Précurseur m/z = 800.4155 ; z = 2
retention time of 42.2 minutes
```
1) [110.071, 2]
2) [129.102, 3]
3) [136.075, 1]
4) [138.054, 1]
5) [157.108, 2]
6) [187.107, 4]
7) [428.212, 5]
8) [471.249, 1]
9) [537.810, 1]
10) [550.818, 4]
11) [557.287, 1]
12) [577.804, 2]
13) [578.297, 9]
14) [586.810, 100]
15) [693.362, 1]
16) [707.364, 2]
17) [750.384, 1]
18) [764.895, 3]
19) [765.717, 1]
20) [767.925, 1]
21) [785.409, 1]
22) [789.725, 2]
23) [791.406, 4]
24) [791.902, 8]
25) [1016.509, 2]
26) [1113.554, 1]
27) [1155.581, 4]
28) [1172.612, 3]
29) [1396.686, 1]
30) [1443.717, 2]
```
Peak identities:
187.11 → y2 +PA
428.21 → y5 +PGS
1443.72 → y14
1172.61 → b10
586.81 → b10++
707.36 → b13++ +PGS
471.25 → b8-NH3++
1155.58 → b10-NH3
577.80 → b10-H2O++
578.30 → b10-NH3++
1396.69 → b13-NH3
791.41 → p-H2O++
791.90 → p-NH3++
136.08 → Imm-Y
Interpretation: RPGQYIRSVDPGSPA
Estimated confidence: 60%
Other possibilities: something else (40%)
Observed mass: 1598.816 Da

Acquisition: The analysed material came from Homo sapiens. HLA class I (W6/32) and class II (Tü39, L243) peptide complexes immunoaffinity purified from tissue; peptides analysed by reversed-phase nanoLC-MS/MS on LTQ Orbitrap, five technical replicates per sample; Proteome Discoverer search, unspecific cleavage, 5% FDR. Recorded for this sample: material: tumor tissue; clinical group: clear cell renal cell carcinoma; extract: HLA class II peptides (Tü39 and L243 immunoprecipitation). No protease digestion was performed before the peptides were measured. Instrument and fragmentation method: LTQ Orbitrap, HCD.